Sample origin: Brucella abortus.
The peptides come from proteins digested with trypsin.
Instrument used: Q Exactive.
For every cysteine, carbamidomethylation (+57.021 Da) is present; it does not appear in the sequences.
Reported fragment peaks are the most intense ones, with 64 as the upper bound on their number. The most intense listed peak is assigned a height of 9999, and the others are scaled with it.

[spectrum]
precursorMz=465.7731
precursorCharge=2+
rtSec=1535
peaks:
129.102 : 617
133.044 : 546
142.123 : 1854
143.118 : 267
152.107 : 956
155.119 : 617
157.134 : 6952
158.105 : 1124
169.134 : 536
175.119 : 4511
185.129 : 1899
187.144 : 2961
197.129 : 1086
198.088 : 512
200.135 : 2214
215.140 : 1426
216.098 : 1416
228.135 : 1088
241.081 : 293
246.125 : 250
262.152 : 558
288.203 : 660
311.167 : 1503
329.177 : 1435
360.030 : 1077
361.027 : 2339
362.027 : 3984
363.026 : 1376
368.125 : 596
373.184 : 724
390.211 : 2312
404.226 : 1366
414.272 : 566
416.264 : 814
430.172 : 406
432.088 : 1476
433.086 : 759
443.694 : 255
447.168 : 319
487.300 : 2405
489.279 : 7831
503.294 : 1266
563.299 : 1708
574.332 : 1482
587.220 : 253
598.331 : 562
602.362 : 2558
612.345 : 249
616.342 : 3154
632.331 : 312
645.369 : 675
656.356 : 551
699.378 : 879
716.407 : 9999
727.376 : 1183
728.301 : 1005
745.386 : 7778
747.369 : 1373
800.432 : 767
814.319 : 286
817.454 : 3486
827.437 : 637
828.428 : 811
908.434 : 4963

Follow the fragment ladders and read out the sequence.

Precursor m/z 465.7731, charge 2+, neutral mass 929.532 Da.

y series, reading in from the C-terminus, initial value water plus a proton (19.018):
y1 175.119: +156.101 = R
y2 262.152: +87.033 = S
y3 390.211: +128.059 = Q
y4 489.279: +99.068 = V
y5 602.362: +113.083 = L/I
y6 716.407: +114.045 = N
y7 817.454: +101.047 = T
Subtracting the last y ion from MH+: 113.08 = L/I

With a calculated mass of 929.529 Da, LTNIVQSR is the matched peptide. The mass differences alone cannot distinguish L from I.

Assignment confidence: 0.99
Fragment assignments:
| m/z | ion |
|---|---|
| 716.407 | y6 |
| 489.279 | y4 |
| 175.119 | y1 |
| 817.454 | y7 |
| 187.144 | a2 |
| 602.362 | y5 |
| 390.211 | y3 |
| 215.140 | b2 |
| 197.129 | b2-H2O |
| 699.378 | y6-NH3 |
| 800.432 | y7-NH3 |
| 373.184 | y3-NH3 |
| 262.152 | y2 |